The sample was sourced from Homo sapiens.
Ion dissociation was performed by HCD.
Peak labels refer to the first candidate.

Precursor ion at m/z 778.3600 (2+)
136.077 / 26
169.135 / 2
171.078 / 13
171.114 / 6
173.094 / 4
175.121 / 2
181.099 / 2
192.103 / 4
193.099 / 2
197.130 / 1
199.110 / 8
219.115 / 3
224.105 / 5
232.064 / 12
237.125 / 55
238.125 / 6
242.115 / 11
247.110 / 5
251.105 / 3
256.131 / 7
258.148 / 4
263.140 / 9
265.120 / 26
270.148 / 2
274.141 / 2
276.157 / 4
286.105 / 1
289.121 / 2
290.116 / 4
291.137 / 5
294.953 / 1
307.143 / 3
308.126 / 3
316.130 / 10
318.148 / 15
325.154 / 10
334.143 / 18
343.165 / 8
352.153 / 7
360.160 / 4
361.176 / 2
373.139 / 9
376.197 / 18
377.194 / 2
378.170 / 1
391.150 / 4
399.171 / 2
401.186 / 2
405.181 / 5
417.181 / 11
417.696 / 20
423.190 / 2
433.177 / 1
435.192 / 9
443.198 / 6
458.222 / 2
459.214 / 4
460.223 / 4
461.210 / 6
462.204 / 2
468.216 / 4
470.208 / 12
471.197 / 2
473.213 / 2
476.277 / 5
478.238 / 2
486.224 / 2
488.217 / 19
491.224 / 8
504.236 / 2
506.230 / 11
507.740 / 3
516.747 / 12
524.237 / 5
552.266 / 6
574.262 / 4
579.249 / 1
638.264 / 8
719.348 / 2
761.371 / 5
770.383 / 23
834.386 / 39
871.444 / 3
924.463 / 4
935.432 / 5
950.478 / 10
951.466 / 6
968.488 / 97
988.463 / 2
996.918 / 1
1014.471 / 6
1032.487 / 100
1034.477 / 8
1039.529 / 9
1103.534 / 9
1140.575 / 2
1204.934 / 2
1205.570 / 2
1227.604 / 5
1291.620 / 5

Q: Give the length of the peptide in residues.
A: The peptide has 14 residues.

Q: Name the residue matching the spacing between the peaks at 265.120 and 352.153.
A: The distance between the peaks is 87.033, which fits the residue mass of serine (S), 87.032.

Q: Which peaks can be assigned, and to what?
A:
| m/z | ion |
|---|---|
| 136.077 | Y immonium |
| 169.135 | internal PV-CO |
| 171.114 | internal PT-CO |
| 173.094 | internal TA |
| 175.121 | y1 |
| 181.099 | internal PT-H2O |
| 197.130 | internal PV |
| 199.110 | internal PT |
| 237.125 | a2 |
| 247.110 | b2-H2O |
| 251.105 | internal YS |
| 265.120 | b2 |
| 270.148 | internal TAP |
| 334.143 | b3-H2O |
| 352.153 | b3 |
| 376.197 | y3 |
| 417.696 | y7++ |
| 423.190 | internal YSTA |
| 435.192 | b4-H2O |
| 459.214 | y8-H2O++ |
| 468.216 | y8++ |
| 473.213 | y4-H2O |
| 491.224 | y4 |
| 506.230 | b5-H2O |
| 507.740 | y9-H2O++ |
| 516.747 | y9++ |
| 524.237 | b5 |
| 552.266 | y10++ |
| 574.262 | y5-CH4SO |
| 638.264 | y5 |
| 770.383 | y7-CH4SO |
| 834.386 | y7 |
| 935.432 | y8 |
| 968.488 | y9-CH4SO |
| 1014.471 | y9-H2O |
| 1032.487 | y9 |
| 1039.529 | y10-CH4SO |
| 1103.534 | y10 |
| 1140.575 | y11-CH4SO |
| 1227.604 | y12-CH4SO |

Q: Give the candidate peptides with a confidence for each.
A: TYSTAPTPVM[Oxidation]DNSR [99%]

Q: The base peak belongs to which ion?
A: m/z 1032.487 corresponds to y9, i.e. the last 9 residues (PTPVMDNSR), charge 1+.